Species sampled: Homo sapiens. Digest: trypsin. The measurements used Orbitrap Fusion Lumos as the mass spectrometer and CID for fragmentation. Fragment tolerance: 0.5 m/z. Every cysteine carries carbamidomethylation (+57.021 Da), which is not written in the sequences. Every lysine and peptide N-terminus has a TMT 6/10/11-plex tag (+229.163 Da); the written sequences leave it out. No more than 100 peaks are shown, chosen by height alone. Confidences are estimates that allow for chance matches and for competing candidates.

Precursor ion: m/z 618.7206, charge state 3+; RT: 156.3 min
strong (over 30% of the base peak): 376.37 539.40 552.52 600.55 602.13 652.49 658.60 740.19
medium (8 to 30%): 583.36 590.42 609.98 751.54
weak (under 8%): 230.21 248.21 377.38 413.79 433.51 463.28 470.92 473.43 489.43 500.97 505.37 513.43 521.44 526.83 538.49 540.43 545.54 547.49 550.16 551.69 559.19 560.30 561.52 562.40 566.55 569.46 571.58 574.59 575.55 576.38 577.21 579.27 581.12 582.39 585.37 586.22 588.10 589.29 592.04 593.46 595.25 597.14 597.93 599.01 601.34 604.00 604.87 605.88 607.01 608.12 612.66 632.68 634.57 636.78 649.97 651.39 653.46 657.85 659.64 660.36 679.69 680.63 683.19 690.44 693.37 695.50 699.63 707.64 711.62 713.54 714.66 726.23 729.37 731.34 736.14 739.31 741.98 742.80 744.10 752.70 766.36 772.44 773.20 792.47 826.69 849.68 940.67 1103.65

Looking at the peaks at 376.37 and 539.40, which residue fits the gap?
The gap is 163.03, which matches tyrosine (Y), residue mass 163.06.

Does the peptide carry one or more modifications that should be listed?
No modifications to list.

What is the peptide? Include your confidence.
AIVSILNYVIYK (prob. 0.99)

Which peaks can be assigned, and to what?
y1	376.37
y1 13C	377.38
b3	513.43
y2	539.40
y2 13C	540.43
b8²⁺	552.52
b4-H2O	582.39
b4-NH3	583.36
b4	600.55
b9²⁺	602.13
y3	652.49
y3 13C	653.46
b10²⁺	658.60
b5-H2O	695.50
b5	713.54
b11²⁺	740.19
y4	751.54
y4 13C	752.70
b6	826.69
b7	940.67
b8	1103.65

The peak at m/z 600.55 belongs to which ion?
The peak at m/z 600.55 comes from b4, that is, the first 4 residues (AIVS), charge 1+.